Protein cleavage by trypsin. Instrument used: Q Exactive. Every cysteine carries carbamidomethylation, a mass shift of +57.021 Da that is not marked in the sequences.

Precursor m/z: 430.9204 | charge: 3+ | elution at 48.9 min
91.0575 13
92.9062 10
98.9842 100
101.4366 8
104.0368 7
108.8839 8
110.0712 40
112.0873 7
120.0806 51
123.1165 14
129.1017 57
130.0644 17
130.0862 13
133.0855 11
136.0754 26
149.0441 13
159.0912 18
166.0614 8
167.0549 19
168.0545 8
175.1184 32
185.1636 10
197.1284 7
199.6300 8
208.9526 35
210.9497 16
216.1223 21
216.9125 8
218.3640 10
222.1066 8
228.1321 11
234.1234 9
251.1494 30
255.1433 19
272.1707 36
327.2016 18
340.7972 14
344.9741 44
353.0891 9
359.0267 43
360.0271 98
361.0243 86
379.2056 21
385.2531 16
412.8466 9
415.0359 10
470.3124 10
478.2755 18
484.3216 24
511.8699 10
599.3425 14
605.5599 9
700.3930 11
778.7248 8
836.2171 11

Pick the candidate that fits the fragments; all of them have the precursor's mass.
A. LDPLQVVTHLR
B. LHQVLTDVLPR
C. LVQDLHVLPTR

Best fit: B
How many b and y ions does each candidate match? 1 for A, 9 for B and 1 for C.

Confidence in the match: almost certain
Fragment annotation: 110.0712 (imm(H)), 112.0873 (imm(R-NH3)), 175.1184 (y1), 251.1494 (b2), 255.1433 (y2-NH3), 272.1707 (y2), 379.2056 (b3), 385.2531 (y3), 478.2755 (b4), 484.3216 (y4), 599.3425 (y5), 700.3930 (y6)